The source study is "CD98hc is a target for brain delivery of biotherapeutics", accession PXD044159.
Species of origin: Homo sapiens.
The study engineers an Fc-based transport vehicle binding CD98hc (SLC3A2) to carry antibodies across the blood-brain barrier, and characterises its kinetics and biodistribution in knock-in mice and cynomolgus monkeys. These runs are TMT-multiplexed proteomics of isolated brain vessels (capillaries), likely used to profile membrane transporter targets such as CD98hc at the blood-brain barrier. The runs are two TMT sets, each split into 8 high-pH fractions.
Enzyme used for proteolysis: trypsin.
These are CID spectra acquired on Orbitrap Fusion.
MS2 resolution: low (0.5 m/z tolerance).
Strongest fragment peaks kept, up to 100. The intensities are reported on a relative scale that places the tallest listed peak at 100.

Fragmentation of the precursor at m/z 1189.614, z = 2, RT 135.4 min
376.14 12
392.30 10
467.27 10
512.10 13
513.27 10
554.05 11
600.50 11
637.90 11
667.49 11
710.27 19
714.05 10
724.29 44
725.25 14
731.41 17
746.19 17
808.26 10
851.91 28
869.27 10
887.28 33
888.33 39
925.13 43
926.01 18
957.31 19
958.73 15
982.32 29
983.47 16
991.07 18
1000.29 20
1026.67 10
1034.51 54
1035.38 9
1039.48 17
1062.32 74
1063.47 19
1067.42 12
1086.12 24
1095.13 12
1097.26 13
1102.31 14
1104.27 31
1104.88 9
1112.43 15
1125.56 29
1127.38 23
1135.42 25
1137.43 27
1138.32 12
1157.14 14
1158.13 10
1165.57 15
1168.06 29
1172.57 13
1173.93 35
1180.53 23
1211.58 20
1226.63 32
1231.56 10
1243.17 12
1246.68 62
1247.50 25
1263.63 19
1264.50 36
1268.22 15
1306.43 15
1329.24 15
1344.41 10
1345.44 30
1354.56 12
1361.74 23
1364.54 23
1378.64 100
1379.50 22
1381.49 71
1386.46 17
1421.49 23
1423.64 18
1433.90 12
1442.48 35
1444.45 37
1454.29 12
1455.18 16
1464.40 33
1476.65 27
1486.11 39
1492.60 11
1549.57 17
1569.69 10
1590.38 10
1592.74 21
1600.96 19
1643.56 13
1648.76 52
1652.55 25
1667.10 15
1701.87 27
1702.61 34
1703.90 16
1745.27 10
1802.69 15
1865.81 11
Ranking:
1. LGTEEFPLIDQTFYPNHK[TMT6plex] | 0.99
Chemical formula: C108[13C]4H165N24[15N]O32
Matched intensity: 21%
Bonds covered: 9 of 17
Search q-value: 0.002
Source protein: Synapsin-1 (SYN1, P17600)
Taxon: Homo sapiens
Assignments: 376.14 = y1; 513.27 = y2; 724.29 = y4; 1034.51 = y6; 1135.42 = y7; 1263.63 = y8; 1378.64 = y9; 1701.87 = y12; 925.13 = y13++; 1865.81 = b16; 512.10 = b5-H2O; 869.27 = b8-H2O; 887.28 = b8 or y5; 1180.53 = parent-H2O++; 725.25 = y4 M+1; 1035.38 = y6 M+1; 1379.50 = y9 M+1